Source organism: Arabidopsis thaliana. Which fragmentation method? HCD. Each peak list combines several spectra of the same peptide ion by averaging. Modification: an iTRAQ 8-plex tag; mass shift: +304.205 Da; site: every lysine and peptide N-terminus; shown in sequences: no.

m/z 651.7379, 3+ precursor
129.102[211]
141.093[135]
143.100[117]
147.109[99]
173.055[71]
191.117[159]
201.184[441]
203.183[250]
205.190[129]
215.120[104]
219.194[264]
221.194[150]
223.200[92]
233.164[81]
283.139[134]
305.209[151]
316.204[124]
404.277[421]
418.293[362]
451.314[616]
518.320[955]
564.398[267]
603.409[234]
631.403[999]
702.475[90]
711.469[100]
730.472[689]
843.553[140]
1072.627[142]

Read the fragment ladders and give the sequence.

The precursor, m/z 651.7379 with charge state 3+, has neutral mass 1952.192 Da.

y series | from C-terminus | start H2O + H+ (19.018):
y1 451.314: +432.296 = K(+304.21)
y2 564.398: +113.084 = L/I
y3 711.469: +147.071 = F
Difference between MH+ and the last y ion: 1241.73 = a gap (residues unknown)

b ladder (N-terminus first), start = proton (1.007):
b1 404.277: +403.270 = V with the terminal +304.21
b2 518.320: +114.043 = N
b3 631.403: +113.083 = L/I
b4 730.472: +99.069 = V
b5 843.553: +113.081 = L/I
b? 1072.627: +229.074 = a gap that fits D + N (order open)

Given the precursor mass, the b ion at 1072.627 and the y ion at 711.469 break bonds that are 170.11 apart: a gap that fits A + V, or G + L/I (order open)

Sequence with mass gaps: VNLVL[gap 229.074][gap 170.11]FLK. Each L may be isoleucine.

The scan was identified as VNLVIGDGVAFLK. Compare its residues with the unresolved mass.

GDG weighs 229.070, for the gap of 229.074.
VA weighs 170.106, for the gap of 170.11.
Its calculated mass is 1952.192 Da, and the precursor gives 1952.192.

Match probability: 99%
What each peak is:
451.314: y1
564.398: y2
711.469: y3
404.277: b1
518.320: b2
631.403: b3
730.472: b4
843.553: b5
1072.627: b8
603.409: a3
702.475: a4
173.055: int(GD)
305.209: whole tag